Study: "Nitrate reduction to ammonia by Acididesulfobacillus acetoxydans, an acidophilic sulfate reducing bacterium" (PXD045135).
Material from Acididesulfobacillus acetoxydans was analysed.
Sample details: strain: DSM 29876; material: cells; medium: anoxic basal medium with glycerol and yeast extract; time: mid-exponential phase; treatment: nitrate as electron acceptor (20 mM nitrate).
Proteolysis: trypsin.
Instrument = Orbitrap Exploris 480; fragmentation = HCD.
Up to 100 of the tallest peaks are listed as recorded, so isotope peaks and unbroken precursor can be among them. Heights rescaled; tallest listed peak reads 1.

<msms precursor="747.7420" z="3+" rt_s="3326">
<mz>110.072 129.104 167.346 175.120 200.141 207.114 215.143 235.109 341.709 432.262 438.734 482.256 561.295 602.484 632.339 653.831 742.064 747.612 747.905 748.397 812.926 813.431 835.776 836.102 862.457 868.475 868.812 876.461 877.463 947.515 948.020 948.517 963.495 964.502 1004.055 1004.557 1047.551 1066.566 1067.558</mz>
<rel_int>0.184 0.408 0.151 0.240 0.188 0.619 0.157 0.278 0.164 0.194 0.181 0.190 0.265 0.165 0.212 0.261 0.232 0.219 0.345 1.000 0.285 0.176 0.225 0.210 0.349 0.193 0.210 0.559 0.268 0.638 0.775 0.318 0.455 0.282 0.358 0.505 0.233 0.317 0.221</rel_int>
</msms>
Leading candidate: SFLGLVELANLVSPFAEGSLR + a sodium ion in place of a proton (+21.982 Da) (site open) 0.90
Protein's organism: Acididesulfobacillus acetoxydans | Measured neutral mass: 2240.204 Da
Assigned peaks: 175.120 y(1); 207.114 a(2); 235.109 b(2); 432.262 y(4); 438.734 y(8)²⁺; 482.256 y(9)²⁺; 561.295 y(5); 632.339 y(6); 742.064 parent-NH3³⁺; 812.926 y(15)²⁺; 813.431 y(15)²⁺ iso1; 862.457 y(16)²⁺; 876.461 y(8); 877.463 y(8) iso1; 947.515 y(18)²⁺; 948.020 y(18)²⁺ iso1; 948.517 y(18)²⁺ iso2; 963.495 y(9); 964.502 y(9) iso1; 1004.055 y(19)²⁺; 1004.557 y(19)²⁺ iso1; 1066.566 b(10)